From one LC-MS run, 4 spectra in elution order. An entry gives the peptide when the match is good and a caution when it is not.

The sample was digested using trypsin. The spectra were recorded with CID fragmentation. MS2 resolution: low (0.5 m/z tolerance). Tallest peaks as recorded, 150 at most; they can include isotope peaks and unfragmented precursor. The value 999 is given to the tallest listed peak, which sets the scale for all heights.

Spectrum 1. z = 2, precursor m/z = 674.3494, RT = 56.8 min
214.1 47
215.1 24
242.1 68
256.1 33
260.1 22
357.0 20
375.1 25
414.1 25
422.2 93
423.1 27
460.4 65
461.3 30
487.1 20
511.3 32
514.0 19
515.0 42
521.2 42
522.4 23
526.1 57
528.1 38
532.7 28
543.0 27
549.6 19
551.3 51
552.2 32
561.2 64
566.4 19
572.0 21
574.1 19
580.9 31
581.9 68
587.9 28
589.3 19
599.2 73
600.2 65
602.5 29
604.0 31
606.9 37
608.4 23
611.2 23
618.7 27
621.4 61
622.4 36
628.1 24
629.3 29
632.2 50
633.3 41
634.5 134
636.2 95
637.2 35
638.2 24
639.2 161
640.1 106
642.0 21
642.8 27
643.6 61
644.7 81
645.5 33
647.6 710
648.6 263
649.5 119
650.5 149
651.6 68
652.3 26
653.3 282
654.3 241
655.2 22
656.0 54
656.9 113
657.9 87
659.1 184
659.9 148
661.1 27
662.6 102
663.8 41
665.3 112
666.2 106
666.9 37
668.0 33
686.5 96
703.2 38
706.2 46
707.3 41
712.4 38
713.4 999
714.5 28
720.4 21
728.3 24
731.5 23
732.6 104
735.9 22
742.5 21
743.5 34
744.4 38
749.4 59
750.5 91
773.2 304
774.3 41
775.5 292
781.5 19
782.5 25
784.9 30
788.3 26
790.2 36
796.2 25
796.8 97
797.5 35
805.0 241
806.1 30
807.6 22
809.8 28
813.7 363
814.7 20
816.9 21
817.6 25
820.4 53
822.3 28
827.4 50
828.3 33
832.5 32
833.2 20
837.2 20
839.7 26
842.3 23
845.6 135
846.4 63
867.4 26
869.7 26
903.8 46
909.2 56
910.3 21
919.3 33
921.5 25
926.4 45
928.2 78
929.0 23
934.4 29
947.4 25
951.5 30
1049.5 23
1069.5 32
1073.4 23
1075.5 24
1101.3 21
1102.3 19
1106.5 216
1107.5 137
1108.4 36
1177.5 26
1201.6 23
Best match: [Carbamidomethyl]-LAGDNALDVFQK (prob. 35%)
Neutral mass: 1346.684 Da
Peaks accounted for: 1106.5 y10, 1107.5 y10 isotope, 665.3 precursor-H2O++, 636.2 y5, 422.2 y3, 599.2 b6, 242.1 b2, 749.4 y6, 820.4 y7, 827.4 b8, 214.1 a2, 926.4 b9, 712.4 b7, 637.2 y5 isotope, 828.3 b8 isotope, 934.4 y8, 423.1 y3 isotope, 1177.5 y11, 1049.5 y9, 1201.6 b11

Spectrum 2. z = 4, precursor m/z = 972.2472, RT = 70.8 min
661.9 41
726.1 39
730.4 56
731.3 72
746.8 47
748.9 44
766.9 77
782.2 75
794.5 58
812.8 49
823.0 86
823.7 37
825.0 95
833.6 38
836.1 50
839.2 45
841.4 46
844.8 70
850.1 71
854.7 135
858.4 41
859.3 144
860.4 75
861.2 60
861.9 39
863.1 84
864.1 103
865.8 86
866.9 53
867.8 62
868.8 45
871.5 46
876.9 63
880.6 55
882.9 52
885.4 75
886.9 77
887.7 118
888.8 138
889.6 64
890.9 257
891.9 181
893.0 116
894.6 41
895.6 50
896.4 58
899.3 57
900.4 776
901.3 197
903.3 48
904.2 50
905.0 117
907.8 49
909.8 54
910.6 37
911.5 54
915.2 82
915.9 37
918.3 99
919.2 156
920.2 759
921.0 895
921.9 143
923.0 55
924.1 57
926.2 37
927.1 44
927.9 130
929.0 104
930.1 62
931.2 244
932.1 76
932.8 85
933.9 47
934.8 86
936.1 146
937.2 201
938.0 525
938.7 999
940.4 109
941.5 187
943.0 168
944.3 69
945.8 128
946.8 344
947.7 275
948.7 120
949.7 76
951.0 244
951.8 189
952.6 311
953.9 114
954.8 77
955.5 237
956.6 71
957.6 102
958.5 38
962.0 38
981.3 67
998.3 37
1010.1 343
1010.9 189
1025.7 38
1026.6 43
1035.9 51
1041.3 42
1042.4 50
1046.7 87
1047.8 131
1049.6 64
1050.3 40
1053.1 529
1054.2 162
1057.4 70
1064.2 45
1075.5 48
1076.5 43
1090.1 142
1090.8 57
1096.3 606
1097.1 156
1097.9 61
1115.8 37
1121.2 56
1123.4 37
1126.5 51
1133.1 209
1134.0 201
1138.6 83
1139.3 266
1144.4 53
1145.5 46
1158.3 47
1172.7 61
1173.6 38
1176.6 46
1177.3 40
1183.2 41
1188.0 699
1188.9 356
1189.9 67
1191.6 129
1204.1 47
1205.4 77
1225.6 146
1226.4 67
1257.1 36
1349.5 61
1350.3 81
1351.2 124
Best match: VLIFQEESEIPASVFVKEPVPSAAEGK[Carbamidomethyl]EELADENK (prob. 25%); or VLIFQEESEIPASVFVKEPVPSAAE[Carbamidomethyl]GKEELADENK (prob. 10%); or VLIFQEESEIPASVFVKEPVPSAAEGKEELAD[Carbamidomethyl]ENK (prob. 10%); or VLIFQEESEIPASVFVKEPVPSAAEGKE[Carbamidomethyl]ELADENK (prob. 5%)
Neutral mass: 3884.960 Da
Peaks accounted for for the leading candidate: 921.0 y17++, 900.4 y25+++, 1188.0 y32+++, 1096.3 y30+++, 1053.1 y29+++, 938.0 y26+++, 946.8 b8, 1010.1 y28+++

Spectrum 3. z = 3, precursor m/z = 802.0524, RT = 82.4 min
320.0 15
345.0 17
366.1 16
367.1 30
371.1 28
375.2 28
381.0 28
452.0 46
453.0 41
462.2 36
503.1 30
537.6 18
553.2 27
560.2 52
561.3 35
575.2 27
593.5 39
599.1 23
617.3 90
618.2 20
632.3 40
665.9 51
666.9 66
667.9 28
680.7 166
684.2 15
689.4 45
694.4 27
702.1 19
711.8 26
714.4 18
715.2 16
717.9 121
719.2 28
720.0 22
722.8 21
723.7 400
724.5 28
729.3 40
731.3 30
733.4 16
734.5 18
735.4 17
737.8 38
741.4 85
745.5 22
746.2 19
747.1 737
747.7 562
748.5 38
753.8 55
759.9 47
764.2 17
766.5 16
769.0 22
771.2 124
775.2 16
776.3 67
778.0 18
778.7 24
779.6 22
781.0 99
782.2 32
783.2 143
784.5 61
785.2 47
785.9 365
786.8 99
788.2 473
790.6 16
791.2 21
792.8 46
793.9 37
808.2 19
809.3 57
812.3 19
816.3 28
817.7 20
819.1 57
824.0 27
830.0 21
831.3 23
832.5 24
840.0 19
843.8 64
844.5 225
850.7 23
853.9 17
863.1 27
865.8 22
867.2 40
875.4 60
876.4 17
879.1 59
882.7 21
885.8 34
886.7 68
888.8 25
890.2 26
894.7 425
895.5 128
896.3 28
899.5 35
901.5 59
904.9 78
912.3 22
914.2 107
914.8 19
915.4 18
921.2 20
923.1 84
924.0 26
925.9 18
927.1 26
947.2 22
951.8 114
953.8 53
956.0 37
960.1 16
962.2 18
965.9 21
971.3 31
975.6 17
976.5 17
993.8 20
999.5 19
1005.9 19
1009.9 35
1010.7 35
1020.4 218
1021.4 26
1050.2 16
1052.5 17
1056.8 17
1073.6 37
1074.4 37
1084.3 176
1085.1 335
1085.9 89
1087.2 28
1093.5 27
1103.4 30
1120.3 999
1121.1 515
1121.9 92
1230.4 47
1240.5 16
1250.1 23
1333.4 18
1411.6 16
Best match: [Carbamidomethyl]-ARGEELDEDLFLQLTGGHEAF (prob. 65%); or ARGEELDE[Carbamidomethyl]DLFLQLTGGHEAF (prob. 5%)
Neutral mass: 2403.135 Da
Peaks accounted for for the leading candidate: 1120.3 b20++, 747.1 b20+++, 894.7 b15++, 723.7 b12++ or b19+++, 1020.4 b18++, 1084.3 b19++, 680.7 b18+++, 951.8 b17++, 914.2 b16-H2O++, 617.3 y6, 923.1 b16++, 560.2 y5, 618.2 y6 isotope

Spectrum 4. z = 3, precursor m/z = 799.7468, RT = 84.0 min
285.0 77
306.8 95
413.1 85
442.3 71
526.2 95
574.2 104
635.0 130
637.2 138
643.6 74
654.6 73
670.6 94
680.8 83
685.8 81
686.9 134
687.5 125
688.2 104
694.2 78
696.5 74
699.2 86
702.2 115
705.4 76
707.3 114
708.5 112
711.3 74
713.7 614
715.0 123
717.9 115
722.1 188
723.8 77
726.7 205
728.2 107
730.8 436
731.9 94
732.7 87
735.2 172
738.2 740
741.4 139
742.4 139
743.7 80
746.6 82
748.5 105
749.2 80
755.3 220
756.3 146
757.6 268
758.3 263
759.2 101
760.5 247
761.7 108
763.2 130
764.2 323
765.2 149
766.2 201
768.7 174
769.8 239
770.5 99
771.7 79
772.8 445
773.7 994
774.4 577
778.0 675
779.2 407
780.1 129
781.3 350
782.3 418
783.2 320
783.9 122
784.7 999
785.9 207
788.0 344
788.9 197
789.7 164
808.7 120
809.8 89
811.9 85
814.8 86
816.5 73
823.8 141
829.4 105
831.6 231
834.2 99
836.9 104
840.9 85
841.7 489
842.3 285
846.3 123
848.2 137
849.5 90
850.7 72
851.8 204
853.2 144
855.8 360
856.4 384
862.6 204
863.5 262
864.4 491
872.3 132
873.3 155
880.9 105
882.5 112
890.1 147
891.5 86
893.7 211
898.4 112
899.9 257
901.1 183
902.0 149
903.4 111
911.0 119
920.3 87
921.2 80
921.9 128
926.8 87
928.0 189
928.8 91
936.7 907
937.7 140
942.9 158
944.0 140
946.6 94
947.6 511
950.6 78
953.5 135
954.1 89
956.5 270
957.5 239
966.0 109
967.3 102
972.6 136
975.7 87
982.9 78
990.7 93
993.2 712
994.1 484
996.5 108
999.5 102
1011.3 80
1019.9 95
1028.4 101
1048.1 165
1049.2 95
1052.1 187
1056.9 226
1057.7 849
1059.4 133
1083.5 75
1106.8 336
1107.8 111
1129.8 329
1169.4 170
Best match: unknown
Neutral mass: 2396.219 Da